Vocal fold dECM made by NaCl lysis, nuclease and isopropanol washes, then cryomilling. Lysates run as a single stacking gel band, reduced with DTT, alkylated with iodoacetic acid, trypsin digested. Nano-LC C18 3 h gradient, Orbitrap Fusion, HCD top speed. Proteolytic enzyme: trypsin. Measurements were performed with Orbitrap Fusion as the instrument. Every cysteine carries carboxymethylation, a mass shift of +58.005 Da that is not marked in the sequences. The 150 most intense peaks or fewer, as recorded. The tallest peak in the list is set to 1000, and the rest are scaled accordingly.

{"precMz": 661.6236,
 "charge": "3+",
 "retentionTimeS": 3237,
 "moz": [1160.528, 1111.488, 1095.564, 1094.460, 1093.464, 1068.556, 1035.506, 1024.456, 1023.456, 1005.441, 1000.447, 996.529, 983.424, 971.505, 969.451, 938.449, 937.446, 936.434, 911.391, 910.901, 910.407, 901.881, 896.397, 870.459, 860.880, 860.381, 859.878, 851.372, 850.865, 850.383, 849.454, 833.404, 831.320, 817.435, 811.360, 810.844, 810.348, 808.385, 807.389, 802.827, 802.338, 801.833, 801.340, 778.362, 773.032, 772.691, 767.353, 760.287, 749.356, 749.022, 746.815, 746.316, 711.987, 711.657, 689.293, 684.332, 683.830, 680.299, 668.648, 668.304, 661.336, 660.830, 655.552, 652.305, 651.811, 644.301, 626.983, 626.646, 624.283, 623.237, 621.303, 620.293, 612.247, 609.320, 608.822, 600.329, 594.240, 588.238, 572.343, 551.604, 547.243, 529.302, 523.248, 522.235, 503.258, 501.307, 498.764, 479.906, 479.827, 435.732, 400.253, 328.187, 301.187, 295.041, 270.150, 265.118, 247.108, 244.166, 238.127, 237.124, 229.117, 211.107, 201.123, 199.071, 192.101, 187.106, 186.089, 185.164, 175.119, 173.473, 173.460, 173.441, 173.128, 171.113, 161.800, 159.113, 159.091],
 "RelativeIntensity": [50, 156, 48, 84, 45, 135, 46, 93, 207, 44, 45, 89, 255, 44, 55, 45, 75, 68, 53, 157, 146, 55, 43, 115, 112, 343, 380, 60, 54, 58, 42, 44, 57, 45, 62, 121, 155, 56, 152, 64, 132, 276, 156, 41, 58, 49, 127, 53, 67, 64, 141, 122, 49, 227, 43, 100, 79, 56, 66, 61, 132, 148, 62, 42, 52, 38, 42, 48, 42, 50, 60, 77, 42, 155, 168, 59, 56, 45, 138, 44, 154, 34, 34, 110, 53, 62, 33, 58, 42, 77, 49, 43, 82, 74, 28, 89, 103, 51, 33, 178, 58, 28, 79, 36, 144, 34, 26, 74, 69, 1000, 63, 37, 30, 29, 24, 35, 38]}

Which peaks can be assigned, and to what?
859.878 y14++; 860.381 y14++ iso1; 801.833 y13-NH3++; 1023.456 y8+; 237.124 a2+; 910.901 y15++ iso1; 801.340 y13-H2O++; 810.348 y13++; 807.389 y6+; 910.407 y15++; 746.815 y12++ iso1; 802.338 y13-NH3++ iso1; 746.316 y12++; 810.844 y13++ iso1; 860.880 y14++ iso2; 522.235 y4+; 247.108 b2-H2O+; 1024.456 y8+ iso1; 265.118 b2+; 175.119 y1+; 936.434 y7+; 851.372 y14-H2O++ iso1; 680.299 y11-NH3++; 808.385 y6+ iso1; 901.881 y15-NH3++; 850.865 y14-H2O++; 1160.528 y9+; 1005.441 y8-H2O+; 624.283 y10++; 159.091 Imm-W; 238.127 a2+ iso1

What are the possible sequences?
YTVQDESHSEWVSCVR [very strong, 99%]